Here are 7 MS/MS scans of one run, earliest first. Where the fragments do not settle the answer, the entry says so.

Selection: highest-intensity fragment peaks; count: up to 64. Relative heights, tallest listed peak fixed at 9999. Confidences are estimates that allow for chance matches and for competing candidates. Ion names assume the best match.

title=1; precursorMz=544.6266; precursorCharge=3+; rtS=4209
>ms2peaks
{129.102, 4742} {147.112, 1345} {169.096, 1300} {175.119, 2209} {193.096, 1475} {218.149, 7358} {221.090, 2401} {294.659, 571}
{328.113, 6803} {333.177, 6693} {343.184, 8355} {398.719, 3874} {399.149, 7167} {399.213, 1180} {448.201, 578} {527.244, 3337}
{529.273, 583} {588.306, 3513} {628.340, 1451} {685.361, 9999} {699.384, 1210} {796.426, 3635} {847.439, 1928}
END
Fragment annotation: 175.119: y1 +R, 588.306: y6, 294.659: y6++, 685.361: y7 +P, 343.184: y7++, 847.439: b8
Putative IDs:
* QQHAAPTIVPPSAASR as its M+1 isotope	fairly high
Modifications: none; Calculated monoisotopic mass: 1629.8587 Da; Explained intensity: 33%; Bonds covered: 4 of 15; Source protein: DNA translocase FtsK (ftsK, Q88FS8)

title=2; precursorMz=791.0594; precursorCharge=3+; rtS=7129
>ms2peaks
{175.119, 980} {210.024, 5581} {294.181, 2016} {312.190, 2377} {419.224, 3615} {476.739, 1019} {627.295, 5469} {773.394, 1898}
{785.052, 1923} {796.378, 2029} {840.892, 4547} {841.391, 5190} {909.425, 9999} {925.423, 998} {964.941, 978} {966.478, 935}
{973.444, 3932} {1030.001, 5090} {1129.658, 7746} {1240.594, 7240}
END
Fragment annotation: 175.119: y1 +R, 419.224: y7++, 476.739: y8++ +D, 627.295: y10++ +WD, 840.892: y14++, 909.425: y15++ +H, 973.444: y16++ +Q, 1030.001: y17++ +L, 312.190: b3 +PTL, 796.378: y13-H2O++, 964.941: y16-NH3++, 294.181: b3-H2O, 785.052: precursor-NH3+++, 841.391: y14++ M+1
Putative IDs:
* PTLLQHAQIDWDDQGRPHSR as its M+1 isotope	fairly high
Modifications: none; Calculated monoisotopic mass: 2369.1625 Da; Explained intensity: 67%; Bonds covered: 8 of 19; Source protein: tRNA 5-methylaminomethyl-2-thiouridine biosynthesis bifunctional protein MnmC (mnmC, Q88M24)

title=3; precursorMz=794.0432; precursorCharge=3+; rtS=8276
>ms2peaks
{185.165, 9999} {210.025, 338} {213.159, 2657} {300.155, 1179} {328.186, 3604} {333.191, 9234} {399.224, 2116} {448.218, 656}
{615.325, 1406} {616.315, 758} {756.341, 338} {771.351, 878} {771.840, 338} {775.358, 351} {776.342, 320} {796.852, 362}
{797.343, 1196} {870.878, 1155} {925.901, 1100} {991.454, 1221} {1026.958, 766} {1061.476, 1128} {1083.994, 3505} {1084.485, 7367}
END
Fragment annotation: 333.191: y2 +WK, 448.218: y3 +N(deam), 616.315: y5 +PA, 776.342: y6 +C(cam), 1061.476: y9 +GEV, 797.343: y13++, 870.878: y14++ +F, 991.454: y16++ +LQ, 1026.958: y17++ +A, 1084.485: y18++ +D, 756.341: y19+++ +V, 213.159: b2 +LV, 328.186: b3 +D, 399.224: b4 +A, 925.901: y15-H2O++, 185.165: a2, 300.155: internal-DAL
Putative IDs:
* LVDALQFHEEHGEVC(cam)PAN(deam)WK	fairly high
Modifications: carbamidomethylation on C15 and deamidation on N18; Calculated monoisotopic mass: 2379.0954 Da; Explained intensity: 86%; Bonds covered: 11 of 19; Source protein: Thioredoxin peroxidase (tsaA, Q88NW9)

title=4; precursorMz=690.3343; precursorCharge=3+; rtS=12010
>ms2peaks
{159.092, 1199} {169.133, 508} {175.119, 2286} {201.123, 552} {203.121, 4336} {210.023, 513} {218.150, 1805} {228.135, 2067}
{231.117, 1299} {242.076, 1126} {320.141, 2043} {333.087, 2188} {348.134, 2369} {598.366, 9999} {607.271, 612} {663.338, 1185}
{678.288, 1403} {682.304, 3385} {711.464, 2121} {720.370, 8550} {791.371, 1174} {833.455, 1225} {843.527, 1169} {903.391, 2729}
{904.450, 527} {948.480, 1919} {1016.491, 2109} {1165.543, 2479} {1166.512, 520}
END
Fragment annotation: 218.150: y2 +AK, 663.338: y6, 720.370: y7 +G, 833.455: y8 +L, 948.480: y9 +D, 1165.543: y11 +GC(cam), 231.117: b2 +MV, 678.288: b7, 791.371: b8 +L, 904.450: b9 +I, 201.123: y2-NH3, 203.121: a2, 333.087: internal-GC(cam)D
Putative IDs:
* MVFN(deam)GGALIGC(cam)DLGTMNVAK	fairly high
Modifications: deamidation on N4 and carbamidomethylation on C11; Calculated monoisotopic mass: 2067.9792 Da; Explained intensity: 45%; Bonds covered: 9 of 19; Source protein: Electron transfer flavoprotein-ubiquinone oxidoreductase (PP_4203, Q88F95)

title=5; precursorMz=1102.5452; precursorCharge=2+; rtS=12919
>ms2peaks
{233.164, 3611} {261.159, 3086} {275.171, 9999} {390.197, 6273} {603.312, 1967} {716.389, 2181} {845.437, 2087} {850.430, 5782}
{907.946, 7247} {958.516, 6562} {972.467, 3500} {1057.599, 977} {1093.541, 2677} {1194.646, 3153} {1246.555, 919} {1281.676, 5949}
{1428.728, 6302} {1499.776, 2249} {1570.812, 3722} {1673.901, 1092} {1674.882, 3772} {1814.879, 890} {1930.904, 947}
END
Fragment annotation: 275.171: y3 +GAK, 603.312: y6 +NVD, 716.389: y7 +L, 845.437: y8 +E, 958.516: y9 +L, 1057.599: y10 +V, 1194.646: y11 +H, 1281.676: y12 +S, 1428.728: y13 +F, 1499.776: y14 +A, 1570.812: y15 +A, 850.430: y16++ +E, 972.467: y18++ +EN(deam), 261.159: b2 +LF, 390.197: b3 +E, 1246.555: b11, 1814.879: b16, 907.946: b16++, 233.164: a2, 1093.541: precursor-H2O++
Putative IDs:
* LFEN(deam)EAAFSHVLELNVDGAK	medium
* LFEN(deam)EAAFSHVIELNVDGAK	very low

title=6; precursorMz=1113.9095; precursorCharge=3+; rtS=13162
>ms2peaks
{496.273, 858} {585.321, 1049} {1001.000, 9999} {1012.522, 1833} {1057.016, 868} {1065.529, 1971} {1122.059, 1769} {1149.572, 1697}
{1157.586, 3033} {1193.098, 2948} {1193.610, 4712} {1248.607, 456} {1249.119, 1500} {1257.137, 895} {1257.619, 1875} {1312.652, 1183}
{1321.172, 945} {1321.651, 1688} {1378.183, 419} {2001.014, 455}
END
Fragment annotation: 1012.522: y9, 1149.572: y10 +H, 2001.014: y19, 1001.000: y19++, 1065.529: y20++ +E, 1122.059: y21++ +L, 1157.586: y22++ +A, 1257.619: y24++ +Q(deam)A, 1321.651: y25++ +Q, 1378.183: y26++ +L, 585.321: b6, 1193.098: b24++, 1257.137: b25++ +Q, 1057.016: y20-NH3++, 1249.119: y24-NH3++, 1312.652: y25-H2O++, 496.273: b5-H2O, 1248.607: b25-NH3++, 1193.610: b24++ M+1
Putative IDs:
* LASLEALQQ(deam)AALEPGAGAAQWLHGQGLEQQPR	medium
* LASLEALQ(deam)QAALEPGAGAAQWLHGQGLEQQPR	very low
* LASLEALQQAALEPGAGAAQWLHGQGLEQQPR as its M+1 isotope	very low
Source protein: Chromosome partition protein Smc (smc, Q88F23)

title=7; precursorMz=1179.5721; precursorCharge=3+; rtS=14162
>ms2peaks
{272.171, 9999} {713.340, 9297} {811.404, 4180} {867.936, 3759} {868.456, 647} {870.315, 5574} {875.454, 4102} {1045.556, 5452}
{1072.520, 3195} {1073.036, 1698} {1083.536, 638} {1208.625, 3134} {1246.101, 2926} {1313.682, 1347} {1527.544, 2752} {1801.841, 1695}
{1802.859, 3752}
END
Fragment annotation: 875.454: y8, 1045.556: y10 +GI, 1208.625: y11 +Y, 1801.841: y16, 811.404: b15++, 867.936: b16++ +L, 1246.101: b22++, 1802.859: y16 M+1
Putative IDs:
* TGRDAKDHEVAAELQLSLDDYYGILNDTLGSR as its M+1 isotope	low

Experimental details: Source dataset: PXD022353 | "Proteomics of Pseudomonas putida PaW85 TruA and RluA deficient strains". The sample originates from Pseudomonas putida KT2440. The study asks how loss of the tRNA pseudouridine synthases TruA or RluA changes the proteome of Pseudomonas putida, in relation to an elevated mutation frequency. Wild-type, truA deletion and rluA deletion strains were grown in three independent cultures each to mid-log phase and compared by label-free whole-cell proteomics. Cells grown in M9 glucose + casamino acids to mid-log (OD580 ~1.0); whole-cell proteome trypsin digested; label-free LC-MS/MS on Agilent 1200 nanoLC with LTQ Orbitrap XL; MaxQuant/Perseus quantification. Sample details: strain: PaW85 (KT2440 isogenic); material: whole cells; genotype: wild type; medium: M9 glucose + casamino acids; time: mid-log phase. Proteolysis: trypsin. Spectra from LTQ Orbitrap XL.